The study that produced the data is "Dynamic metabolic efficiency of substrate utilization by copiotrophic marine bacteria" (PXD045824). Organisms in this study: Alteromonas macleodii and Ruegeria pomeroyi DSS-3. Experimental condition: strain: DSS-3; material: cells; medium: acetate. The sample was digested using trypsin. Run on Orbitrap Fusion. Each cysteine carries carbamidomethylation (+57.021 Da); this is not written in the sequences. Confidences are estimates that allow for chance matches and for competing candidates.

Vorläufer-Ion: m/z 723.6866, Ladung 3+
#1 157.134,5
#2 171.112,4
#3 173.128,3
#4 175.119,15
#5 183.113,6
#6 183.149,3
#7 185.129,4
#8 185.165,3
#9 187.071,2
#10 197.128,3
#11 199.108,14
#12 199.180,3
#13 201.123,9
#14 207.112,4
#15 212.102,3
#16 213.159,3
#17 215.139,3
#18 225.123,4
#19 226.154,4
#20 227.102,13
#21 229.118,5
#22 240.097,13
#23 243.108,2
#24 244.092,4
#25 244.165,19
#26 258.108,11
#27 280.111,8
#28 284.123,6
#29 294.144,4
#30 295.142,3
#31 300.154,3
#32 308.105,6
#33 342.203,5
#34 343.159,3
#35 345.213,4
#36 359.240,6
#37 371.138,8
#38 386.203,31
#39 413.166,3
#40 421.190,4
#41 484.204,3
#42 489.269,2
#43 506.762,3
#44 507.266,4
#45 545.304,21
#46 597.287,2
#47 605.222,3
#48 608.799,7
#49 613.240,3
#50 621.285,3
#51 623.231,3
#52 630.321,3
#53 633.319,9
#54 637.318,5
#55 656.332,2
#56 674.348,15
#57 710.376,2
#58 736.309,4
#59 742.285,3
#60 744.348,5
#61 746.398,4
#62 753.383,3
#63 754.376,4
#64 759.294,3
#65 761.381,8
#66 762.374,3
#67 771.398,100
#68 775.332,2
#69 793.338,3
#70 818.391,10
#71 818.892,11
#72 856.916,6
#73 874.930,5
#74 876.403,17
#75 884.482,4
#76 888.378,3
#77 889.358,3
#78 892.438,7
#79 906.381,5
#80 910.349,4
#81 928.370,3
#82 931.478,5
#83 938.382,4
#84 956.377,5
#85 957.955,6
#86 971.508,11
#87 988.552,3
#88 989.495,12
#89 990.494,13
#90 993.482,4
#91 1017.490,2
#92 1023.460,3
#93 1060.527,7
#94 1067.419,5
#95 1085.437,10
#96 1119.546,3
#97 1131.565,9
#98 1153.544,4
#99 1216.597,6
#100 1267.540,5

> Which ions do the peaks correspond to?
  771.398 y7
  386.203 y7(2+)
  545.304 y5
  674.348 y6
  175.119 y1
  240.097 internal-GEA-H2O
  971.508 y9
  258.108 internal-GEA
  1085.437 b10
  359.240 y3
  284.123 internal-PEG
  1267.540 b12-H2O
  884.482 y8
  171.112 b2
  736.309 b7
  938.382 b9-H2O
  754.376 y7-NH3
  793.338 b8
  621.285 b6
  753.383 y7-H2O
  484.204 internal-PEGEA
  413.166 internal-PEGE
  597.287 internal-PEGEAI
  656.332 y6-H2O
  775.332 b8-H2O

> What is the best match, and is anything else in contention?
LGYTGEDGYEISIPEGEAIR
Conf.: 0.90

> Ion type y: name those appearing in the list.
y1, y3, y5, y6, y7, y8 and y9.

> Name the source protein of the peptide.
aminomethyltransferase (gcvT, Q5LLH0, Ruegeria pomeroyi), residues 186 to 205.

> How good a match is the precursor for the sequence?
The calculated value is m/z 723.6831, and the resulting error is +4.9 ppm.